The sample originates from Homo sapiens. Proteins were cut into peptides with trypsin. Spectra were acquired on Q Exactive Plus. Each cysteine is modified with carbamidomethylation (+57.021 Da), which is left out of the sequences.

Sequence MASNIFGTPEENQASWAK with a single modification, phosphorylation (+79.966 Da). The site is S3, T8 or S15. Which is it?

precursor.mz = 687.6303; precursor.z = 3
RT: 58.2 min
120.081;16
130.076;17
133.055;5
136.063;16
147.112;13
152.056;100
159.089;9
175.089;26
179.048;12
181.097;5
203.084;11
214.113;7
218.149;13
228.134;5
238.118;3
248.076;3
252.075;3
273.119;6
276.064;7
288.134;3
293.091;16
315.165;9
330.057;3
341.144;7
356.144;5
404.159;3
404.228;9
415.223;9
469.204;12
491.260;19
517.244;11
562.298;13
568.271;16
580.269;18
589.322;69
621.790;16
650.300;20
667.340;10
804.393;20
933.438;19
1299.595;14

The residue carrying it is T8: MASNIFGT(ph)PEENQASWAK. b4 at 404.159 and b5 at 517.244 can be explained by T8 but not by S3. Agreement with y4 at 491.260, y7 at 804.393 and y8 at 933.438 is found for T8 but not for S15.

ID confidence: high, 99%
What each peak is:
| m/z | ion |
|---|---|
| 147.11 | y1 +K |
| 218.15 | y2 +A |
| 404.23 | y3 +W |
| 491.26 | y4 +S |
| 562.30 | y5 +A |
| 804.39 | y7 +NQ |
| 933.44 | y8 +E |
| 580.27 | y10^2+ +PE |
| 203.08 | b2 +MA |
| 404.16 | b4 +SN |
| 517.24 | b5 +I |
| 621.79 | y11-98^2+ |
| 1299.60 | y12-98 |
| 650.30 | y12-98^2+ |
| 175.09 | a2 |
| 228.13 | internal NI |
| 273.12 | internal ASN |
| 315.17 | internal SNI |
| 356.14 | internal PEE |
| 120.08 | imm(F) |
| 159.09 | imm(W) |